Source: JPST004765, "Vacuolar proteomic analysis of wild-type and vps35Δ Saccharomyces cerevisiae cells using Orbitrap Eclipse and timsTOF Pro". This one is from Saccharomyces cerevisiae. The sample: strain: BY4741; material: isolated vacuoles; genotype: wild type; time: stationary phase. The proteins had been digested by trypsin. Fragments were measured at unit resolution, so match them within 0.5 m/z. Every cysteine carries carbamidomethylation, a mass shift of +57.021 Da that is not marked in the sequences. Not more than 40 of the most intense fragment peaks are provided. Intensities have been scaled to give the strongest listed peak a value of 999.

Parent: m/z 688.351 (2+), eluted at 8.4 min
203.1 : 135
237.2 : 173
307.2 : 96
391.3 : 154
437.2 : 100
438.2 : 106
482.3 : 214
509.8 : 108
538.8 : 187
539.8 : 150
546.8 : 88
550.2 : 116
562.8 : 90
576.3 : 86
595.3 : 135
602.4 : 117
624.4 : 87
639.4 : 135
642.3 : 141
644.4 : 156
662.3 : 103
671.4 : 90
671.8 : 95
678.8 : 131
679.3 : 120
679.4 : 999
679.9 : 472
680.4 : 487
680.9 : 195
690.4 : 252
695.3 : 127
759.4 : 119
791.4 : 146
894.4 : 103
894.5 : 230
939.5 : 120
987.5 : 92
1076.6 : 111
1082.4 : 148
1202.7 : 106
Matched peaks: 482.3 y4 | 391.3 y7^2 | 939.5 y9 | 1076.6 y10 | 538.8 y10^2 | 437.2 b4 | 595.3 b6 | 894.5 b9 | 546.8 b11^2 | 690.4 b7-H2O | 1202.7 b12-H2O | 679.4 parent-H2O^2
Putative peptide: EGLHGTLGEPTKH
Conf.: 80%